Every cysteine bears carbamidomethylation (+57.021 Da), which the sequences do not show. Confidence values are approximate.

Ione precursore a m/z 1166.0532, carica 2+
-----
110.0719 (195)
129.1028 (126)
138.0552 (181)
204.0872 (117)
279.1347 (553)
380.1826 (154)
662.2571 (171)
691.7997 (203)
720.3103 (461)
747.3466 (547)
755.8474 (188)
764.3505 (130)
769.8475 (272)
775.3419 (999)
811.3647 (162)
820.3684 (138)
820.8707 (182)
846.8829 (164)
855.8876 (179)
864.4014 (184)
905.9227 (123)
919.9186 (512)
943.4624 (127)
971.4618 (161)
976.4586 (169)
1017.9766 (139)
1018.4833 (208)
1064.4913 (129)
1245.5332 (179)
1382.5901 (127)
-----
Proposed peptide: REECSIPVCGGHGVTAQLTPY
How sure: 0.99
Calculated mass: 2330.0784 Da
Matched intensity: 84%
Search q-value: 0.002
Source protein: Prothrombin (F2, F7BFJ1)
Marked peaks:
-----
110.0719 (195) [imm H]
129.1028 (126) [?]
138.0552 (181) [?]
204.0872 (117) [?]
279.1347 (553) [y2]
380.1826 (154) [y3]
662.2571 (171) [b5]
691.7997 (203) [b12 2+]
720.3103 (461) [b13 2+]
747.3466 (547) [a6]
755.8474 (188) [?]
764.3505 (130) [?]
769.8475 (272) [b14 2+]
775.3419 (999) [b6]
811.3647 (162) [b15-H2O 2+]
820.3684 (138) [b15 2+]
820.8707 (182) [b15 2+ isotope]
846.8829 (164) [b16-H2O 2+]
855.8876 (179) [b16 2+]
864.4014 (184) [?]
905.9227 (123) [?]
919.9186 (512) [b17 2+]
943.4624 (127) [a8]
971.4618 (161) [b8]
976.4586 (169) [b18 2+]
1017.9766 (139) [b19-H2O 2+]
1018.4833 (208) [b19-H2O 2+ isotope]
1064.4913 (129) [?]
1245.5332 (179) [b11]
1382.5901 (127) [b12]
-----

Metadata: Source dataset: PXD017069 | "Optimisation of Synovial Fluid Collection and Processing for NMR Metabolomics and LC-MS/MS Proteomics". Sample organism: Equus caballus. Proteins were digested with trypsin. Instrument for these spectra: Q Exactive.